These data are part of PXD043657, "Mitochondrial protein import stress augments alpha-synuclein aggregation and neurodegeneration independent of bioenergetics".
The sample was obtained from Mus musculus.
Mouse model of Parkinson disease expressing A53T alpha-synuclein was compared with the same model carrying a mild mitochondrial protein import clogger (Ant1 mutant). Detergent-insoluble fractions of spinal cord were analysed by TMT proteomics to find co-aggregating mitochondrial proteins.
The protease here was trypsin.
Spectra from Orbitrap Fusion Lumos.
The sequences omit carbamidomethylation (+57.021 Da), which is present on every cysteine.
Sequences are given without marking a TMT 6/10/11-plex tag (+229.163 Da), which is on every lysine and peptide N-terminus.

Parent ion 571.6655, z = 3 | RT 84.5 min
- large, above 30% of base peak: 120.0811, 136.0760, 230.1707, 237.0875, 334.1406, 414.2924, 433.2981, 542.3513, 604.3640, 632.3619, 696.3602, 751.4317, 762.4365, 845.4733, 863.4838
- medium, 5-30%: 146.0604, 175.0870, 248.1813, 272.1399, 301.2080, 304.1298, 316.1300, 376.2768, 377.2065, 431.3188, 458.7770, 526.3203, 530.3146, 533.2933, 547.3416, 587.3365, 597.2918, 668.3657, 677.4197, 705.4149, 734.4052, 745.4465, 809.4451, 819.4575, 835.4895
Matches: {"ALQYGTVFGNGK": "99%"}
Chemical formula: C73[13C]8H127N17[15N]2O21
Theoretical neutral mass: 1711.9663 Da
Precursor mass error: +4.9 ppm
Backbone bonds with an ion: 11 of 11
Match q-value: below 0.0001
Neutral mass: 1711.975 Da
Stretches of unproven order: none
Peaks accounted for: 120.0811: Imm-F, 136.0760: Imm-Y, 230.1707: intact tag, 301.2080: b1, 376.2768: y1, 414.2924: b2, 433.2981: y2, 530.3146: y3-NH3, 542.3513: b3, 547.3416: y3, 587.3365: y4-NH3, 604.3640: y4, 677.4197: a4, 705.4149: b4, 734.4052: y5-NH3, 751.4317: y5, 762.4365: b5, 835.4895: a6, 845.4733: b6-H2O, 863.4838: b6